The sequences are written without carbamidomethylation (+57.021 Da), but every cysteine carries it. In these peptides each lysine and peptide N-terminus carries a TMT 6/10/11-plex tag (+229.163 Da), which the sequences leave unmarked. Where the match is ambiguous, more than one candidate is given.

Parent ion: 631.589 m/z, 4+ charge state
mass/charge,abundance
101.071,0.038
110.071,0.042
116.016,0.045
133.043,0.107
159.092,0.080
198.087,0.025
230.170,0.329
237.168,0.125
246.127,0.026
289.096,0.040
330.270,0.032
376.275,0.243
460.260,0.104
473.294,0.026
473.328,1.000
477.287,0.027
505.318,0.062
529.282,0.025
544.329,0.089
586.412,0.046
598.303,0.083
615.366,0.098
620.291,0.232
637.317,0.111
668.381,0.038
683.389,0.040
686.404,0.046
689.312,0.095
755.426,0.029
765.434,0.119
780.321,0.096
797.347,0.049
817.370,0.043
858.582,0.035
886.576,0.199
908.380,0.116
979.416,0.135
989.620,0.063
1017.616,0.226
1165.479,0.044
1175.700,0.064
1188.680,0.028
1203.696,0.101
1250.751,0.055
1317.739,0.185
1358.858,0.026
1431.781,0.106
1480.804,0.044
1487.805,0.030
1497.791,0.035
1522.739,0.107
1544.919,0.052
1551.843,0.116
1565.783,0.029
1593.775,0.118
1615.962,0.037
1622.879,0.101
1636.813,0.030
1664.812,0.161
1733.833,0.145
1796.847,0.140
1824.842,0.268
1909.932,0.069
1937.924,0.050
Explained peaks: y1 376.275; y2 473.328; y2(2+) 237.168; y3 586.412; y8 1358.858; y10 1544.919; y11 1615.962; b2 460.260; b3 620.291; b4 780.321; b5 908.380; b6 979.416; b8 1165.479; b9 1522.739; b10 1593.775; b11 1664.812; b12 1824.842; b13 1937.924; a10 1565.783; a11 1636.813; a12 1796.847; a13 1909.932; CQ internal 289.096; DK internal 473.294; ADK internal 544.329; AADK internal 615.366; immonium Q 101.071; immonium C(cam) 133.043; cleaved tag 230.170
What it could be:
- TECCQAADKAACLLPK (prob. 0.99)
Elemental formula: C98[13C]12H186N25[15N]3O32S3; Matched intensity: 61%; Bonds covered: 13 of 15; Source protein: Albumin (ALB, P02768); Protein's organism: Homo sapiens

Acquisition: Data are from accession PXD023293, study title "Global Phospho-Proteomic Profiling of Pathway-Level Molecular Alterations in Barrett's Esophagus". Organism: Homo sapiens. Protein digestion was performed with trypsin. Mass spectrometer: Q Exactive HF-X. Multiply charged fragments may be listed at their singly charged m/z, since the data were charge-deconvoluted.